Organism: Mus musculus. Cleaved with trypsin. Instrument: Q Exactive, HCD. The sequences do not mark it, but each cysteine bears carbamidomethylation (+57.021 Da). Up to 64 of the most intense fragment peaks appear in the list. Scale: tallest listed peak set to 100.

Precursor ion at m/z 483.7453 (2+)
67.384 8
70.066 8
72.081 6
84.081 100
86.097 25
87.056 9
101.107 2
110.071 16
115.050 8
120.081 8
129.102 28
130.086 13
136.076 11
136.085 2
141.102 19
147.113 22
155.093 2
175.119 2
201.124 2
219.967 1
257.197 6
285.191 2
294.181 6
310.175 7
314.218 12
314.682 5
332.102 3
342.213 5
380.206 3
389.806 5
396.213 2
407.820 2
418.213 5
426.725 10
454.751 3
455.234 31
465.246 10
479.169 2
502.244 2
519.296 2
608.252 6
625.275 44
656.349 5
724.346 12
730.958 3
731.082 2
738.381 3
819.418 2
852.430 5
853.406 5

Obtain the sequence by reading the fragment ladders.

Precursor m/z 483.7453 at 2+ works out to 965.476 Da neutral mass.

Series: y; read from: C-terminus; start: water plus a proton (19.018):
y1 147.113: +128.095 = K
y2 294.181: +147.068 = F
y4 465.246: +171.065 = maybe G + N; order not shown
y5 625.275: +160.029 = C(+57.02)
y6 724.346: +99.071 = V
What remains between the final y ion and the whole peptide (MH+)? 242.14 = maybe E + L/I, or K + N; order not shown

b series read N-terminus first; origin at a proton (1.007):
b ion 342.213: +341.206 = a stretch of undetermined residues
b ion 502.244: +160.031 = C(+57.02)

Putting the steps together: [242.14]VC[171.065]FK. This is not a full sequence.

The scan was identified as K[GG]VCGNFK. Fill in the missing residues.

242.14 Da is K[GG], whose residues add up to 242.138.
171.065 Da is GN, whose residues add up to 171.064.
Its calculated mass is 965.475 Da, and the precursor gives 965.476.

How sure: very high
Marked peaks: y1 147.113, y2 294.181, y4 465.246, y5 625.275, y6 724.346, b2 342.213, b3 502.244, y1-H2O 129.102, y1-NH3 130.086, y5-NH3 608.252, a2 314.218, int(CGN) 332.102, int(CGNF) 479.169, imm(V) 72.081, imm(K-NH3) 84.081, imm(N) 87.056, imm(K) 101.107, imm(F) 120.081